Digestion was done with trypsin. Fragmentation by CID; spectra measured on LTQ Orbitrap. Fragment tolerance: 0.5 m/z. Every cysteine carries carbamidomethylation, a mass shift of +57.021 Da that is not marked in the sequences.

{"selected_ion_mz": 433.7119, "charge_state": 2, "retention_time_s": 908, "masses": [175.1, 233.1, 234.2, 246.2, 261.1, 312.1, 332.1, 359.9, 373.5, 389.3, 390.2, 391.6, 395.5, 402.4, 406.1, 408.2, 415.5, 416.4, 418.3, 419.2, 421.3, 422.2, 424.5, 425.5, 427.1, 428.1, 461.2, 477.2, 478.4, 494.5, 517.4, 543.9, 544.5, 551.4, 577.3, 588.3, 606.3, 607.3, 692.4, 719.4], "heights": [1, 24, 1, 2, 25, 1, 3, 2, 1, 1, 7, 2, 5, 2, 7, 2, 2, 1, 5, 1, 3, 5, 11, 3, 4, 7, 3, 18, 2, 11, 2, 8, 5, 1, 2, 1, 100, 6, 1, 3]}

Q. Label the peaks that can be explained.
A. y2 +AR 246.2, y3 +C 406.1, y4 +A 477.2, y5 +E 606.3, y6 +L 719.4, b2 +FL 261.1, b3 +E 390.2, b4 +A 461.2, b6 +CA 692.4, a2 233.1, p-H2O++ 424.5, y4 iso1 478.4, y5 iso1 607.3

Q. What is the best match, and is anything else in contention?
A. {"FLEACAR": 0.99}

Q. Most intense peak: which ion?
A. The ion y5 gives the peak at m/z 606.3; it corresponds to the last 5 residues (EACAR), charge 1+.

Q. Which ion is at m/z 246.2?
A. The peak at m/z 246.2 is the ion y2, which here means the last 2 residues (AR), charge 1+.